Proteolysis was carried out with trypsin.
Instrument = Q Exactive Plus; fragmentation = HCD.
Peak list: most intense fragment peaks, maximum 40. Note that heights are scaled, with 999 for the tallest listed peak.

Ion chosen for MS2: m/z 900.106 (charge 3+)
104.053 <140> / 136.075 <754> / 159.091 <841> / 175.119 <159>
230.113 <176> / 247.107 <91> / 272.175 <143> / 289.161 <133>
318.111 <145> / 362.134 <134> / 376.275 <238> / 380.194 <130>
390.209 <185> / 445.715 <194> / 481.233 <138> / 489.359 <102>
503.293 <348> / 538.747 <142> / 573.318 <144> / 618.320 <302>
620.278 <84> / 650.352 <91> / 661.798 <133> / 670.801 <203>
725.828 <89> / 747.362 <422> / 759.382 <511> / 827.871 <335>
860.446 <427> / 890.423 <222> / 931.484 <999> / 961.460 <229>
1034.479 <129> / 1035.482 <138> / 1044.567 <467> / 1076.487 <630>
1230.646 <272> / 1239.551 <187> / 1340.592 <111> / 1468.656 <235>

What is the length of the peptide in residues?
21 residues in total.

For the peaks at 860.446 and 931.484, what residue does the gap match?
For a gap of 71.038, the match is alanine (A), with residue mass 71.037.

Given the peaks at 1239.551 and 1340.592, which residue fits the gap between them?
They sit 101.041 apart, and that matches threonine (T) (residue mass 101.048).

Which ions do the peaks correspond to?
175.119 [y1 +R]; 289.161 [y2 +N]; 390.209 [y3 +T]; 503.293 [y4 +L]; 618.320 [y5 +D]; 747.362 [y6 +E]; 860.446 [y7 +I]; 931.484 [y8 +A]; 1044.567 [y9 +I]; 1230.646 [y10 +W]; 573.318 [b3 +(+229.16)-SQQ]; 759.382 [b5 +GE]; 890.423 [b6 +M]; 961.460 [b7 +A]; 1076.487 [b8 +D]; 1239.551 [b9 +Y]; 1340.592 [b10 +T]; 1468.656 [b11 +Q]; 230.113 [int(TQ)]; 318.111 [int(GEM)]; 104.053 [imm. M]; 136.075 [imm. Y]; 159.091 [imm. W]

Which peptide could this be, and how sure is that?
(+229.16)-SQQGEMADYTQWIAIEDLTNR [very high, 99%]

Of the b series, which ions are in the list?
b3, b5, b6, b7, b8, b9, b10 and b11.

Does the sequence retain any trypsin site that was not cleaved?
No site was missed.

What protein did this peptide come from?
Choloylglycine hydrolase/NAAA C-terminal domain-containing protein (DQK91_19730, A0A6P1ZCF4), residues 313 to 333; the same sequence is also encoded elsewhere (other genes: 1).